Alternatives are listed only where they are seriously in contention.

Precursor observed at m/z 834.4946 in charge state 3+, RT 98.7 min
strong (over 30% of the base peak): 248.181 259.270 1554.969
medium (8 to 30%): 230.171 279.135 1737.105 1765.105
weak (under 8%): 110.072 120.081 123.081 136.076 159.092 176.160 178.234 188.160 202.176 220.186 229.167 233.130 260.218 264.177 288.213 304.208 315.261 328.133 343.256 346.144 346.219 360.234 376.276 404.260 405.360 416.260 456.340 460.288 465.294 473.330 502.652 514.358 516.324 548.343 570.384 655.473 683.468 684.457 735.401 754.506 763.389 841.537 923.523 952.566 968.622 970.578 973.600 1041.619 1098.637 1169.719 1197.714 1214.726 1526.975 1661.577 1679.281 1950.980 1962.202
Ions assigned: y2 279.135, b1 343.256, b2 456.340, b3 570.384, b4 683.468, b5 754.506, b6 841.537, b7 970.578, b8 1041.619, b9 1098.637, b10 1197.714, b11 1554.969, b13 1765.105, b7-H2O 952.566, b15-NH3++ 973.600, a1 315.261, a4 655.473, a10 1169.719, a11 1526.975, a13 1737.105, PTM[+15.9949]-H2O internal 328.133, PTM[+15.9949] internal 346.144, GVK[+229.1629] internal 514.358, Y immonium 136.076, whole tag 230.171
Proposed peptide: [+229.1629]-ILNIASEAGVK[+229.1629]PLPTM[+15.9949]IPY
Conf.: probable
Molecular formula: C110[13C]8H195N23[15N]2O31S; Calculated monoisotopic mass: 2500.4381 Da; Error: +9.5 ppm; Backbone bonds with an ion: 13 of 18; Protein: Uncharacterized oxidoreductase YvrD (yvrD, O34782); Residues: 136-154; Observed mass: 2500.462 Da; Cleavage: one end was not made by the enzyme; Stretches of unproven order: P12-L13, P14-I17, P18-Y19

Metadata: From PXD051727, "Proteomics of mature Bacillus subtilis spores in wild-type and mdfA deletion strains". Organism of origin: Bacillus subtilis PY79. Conditions of this sample: strain: PY79; material: mature spores; extract: high pH reversed-phase peptide fraction; fraction: 8. Protease used: trypsin. Note that the instrument was Orbitrap Fusion.